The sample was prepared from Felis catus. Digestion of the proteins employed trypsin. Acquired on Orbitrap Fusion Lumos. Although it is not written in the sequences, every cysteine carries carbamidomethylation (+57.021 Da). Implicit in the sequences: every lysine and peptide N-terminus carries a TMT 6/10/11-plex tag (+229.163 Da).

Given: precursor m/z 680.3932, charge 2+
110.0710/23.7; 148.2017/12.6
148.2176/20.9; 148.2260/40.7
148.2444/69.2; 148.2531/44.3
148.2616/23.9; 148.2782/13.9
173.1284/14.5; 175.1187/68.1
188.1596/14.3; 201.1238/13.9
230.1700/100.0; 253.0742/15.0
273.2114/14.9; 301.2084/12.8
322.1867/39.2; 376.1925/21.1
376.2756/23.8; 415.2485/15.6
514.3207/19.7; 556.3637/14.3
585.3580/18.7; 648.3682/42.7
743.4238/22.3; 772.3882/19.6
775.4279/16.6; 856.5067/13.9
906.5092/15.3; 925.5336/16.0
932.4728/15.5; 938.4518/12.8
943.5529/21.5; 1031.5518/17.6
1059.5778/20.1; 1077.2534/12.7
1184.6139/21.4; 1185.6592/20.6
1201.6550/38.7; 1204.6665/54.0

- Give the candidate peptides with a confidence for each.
    ANVATGISIER (prob. 0.99)

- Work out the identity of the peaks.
  175.1187	y1
230.1700	whole tag
273.2114	a1
301.2084	b1
415.2485	b2
514.3207	b3
585.3580	b4
743.4238	b6
775.4279	y7
856.5067	b7
925.5336	b8-H2O
943.5529	b8
1059.5778	y10
1185.6592	b10